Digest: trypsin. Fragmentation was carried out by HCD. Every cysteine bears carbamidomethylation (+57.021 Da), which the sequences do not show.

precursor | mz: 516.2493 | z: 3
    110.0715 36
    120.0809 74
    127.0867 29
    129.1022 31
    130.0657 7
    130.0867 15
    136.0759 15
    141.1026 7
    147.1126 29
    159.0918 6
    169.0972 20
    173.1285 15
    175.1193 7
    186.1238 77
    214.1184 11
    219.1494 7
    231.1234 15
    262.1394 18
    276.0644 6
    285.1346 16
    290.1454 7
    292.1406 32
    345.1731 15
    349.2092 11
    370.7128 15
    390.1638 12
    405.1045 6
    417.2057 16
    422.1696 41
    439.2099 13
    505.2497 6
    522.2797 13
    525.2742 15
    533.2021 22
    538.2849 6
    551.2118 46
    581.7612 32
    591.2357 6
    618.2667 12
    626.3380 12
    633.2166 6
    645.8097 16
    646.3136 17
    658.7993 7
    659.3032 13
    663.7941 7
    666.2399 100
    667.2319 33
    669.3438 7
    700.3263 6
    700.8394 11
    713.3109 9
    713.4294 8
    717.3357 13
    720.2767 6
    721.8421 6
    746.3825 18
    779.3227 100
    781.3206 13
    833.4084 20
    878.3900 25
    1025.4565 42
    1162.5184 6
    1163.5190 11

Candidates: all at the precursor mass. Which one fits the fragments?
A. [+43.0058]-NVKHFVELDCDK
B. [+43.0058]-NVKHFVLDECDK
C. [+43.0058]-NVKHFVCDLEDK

Select B ([+43.0058]-NVKHFVLDECDK).

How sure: high
Peak assignments: 147.1126 [y1]; 262.1394 [y2]; 422.1696 [y3]; 551.2118 [y4]; 666.2399 [y5]; 779.3227 [y6]; 390.1638 [y6++]; 878.3900 [y7]; 1025.4565 [y8]; 1162.5184 [y9]; 581.7612 [y9++]; 645.8097 [y10++]; 522.2797 [b4]; 669.3438 [b5]; 129.1022 [y1-H2O]; 130.0867 [y1-NH3]; 533.2021 [y4-H2O]; 505.2497 [b4-NH3]; 276.0644 [CD internal]; 285.1346 [HF internal]; 405.1045 [DEC internal]; 110.0715 [imm(H)]; 120.0809 [imm(F)]; 646.3136 [y10++ isotope]